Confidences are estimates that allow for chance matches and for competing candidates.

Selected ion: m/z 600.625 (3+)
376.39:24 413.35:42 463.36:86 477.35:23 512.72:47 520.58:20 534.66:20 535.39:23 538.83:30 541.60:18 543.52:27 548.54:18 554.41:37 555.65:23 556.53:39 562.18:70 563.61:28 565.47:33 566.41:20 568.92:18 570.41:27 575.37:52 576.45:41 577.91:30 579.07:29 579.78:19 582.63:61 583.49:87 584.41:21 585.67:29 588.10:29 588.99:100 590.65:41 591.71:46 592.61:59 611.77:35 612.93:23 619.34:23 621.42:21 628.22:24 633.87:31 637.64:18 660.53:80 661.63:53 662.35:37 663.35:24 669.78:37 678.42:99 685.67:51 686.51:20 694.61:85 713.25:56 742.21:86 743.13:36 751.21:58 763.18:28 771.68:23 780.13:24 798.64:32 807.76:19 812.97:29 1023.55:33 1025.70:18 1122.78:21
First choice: DALLDFYNAVGSASSNR [0.99]
PTMs: none; Chemical formula: C77H118N22O28; Calculated mass: 1798.8486 Da; Order not shown by the fragments: D1-A2, D5-F6, Y7-A9, S15-R17
Peak assignments: y3 376.39, b4 413.35, y4 463.36, b9²⁺ 512.72, b10²⁺ 562.18, y11²⁺ 563.61, b11²⁺ 590.65, y6 621.42, b12²⁺ 633.87, b13²⁺ 669.78, y7 678.42, y13²⁺ 694.61, b14²⁺ 713.25, y14²⁺ 751.21, y15²⁺ 807.76, b9 1023.55, b10 1122.78

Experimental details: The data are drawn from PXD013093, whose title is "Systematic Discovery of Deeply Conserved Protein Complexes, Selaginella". The material is from Selaginella moellendorffii. Experimental condition: run type: fraction series; material: green tissue; extract: native protein extract, size exclusion chromatography; fraction: SEC fraction 06. The proteins had been digested by trypsin. MS instrument: Orbitrap Fusion Lumos. Fragments were measured at unit resolution, so match them within 0.5 m/z.